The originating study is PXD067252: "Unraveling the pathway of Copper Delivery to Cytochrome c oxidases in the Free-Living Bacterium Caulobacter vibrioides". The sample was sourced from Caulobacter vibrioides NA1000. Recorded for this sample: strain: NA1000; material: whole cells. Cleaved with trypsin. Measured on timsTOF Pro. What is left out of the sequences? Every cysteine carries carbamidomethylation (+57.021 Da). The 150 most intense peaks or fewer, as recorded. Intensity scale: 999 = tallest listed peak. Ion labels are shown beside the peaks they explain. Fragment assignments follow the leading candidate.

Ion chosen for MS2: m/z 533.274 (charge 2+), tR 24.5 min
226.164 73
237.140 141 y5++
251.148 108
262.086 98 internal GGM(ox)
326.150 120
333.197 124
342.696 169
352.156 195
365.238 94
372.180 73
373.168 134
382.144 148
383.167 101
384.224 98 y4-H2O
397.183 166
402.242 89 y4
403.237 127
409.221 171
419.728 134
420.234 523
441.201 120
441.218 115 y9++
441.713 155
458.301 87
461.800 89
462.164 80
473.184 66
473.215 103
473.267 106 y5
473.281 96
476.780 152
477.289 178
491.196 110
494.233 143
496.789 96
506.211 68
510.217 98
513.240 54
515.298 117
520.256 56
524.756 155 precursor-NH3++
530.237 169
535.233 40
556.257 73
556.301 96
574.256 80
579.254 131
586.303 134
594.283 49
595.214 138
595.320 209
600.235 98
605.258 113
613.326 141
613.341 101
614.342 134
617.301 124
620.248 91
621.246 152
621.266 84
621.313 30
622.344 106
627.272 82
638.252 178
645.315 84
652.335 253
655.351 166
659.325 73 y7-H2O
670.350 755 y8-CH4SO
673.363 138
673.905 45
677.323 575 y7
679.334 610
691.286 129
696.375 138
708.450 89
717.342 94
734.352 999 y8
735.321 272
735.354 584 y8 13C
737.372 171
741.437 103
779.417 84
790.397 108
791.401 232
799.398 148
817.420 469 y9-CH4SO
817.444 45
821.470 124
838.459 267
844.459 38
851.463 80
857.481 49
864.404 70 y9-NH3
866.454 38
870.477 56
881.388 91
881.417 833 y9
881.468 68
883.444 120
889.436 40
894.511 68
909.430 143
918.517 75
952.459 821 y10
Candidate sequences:
#1 IAFGGM(ox)AGTPK 99%
Monoisotopic mass: 1064.5325 Da
Cleavages seen: 6 of 10
Taxon: Caulobacter vibrioides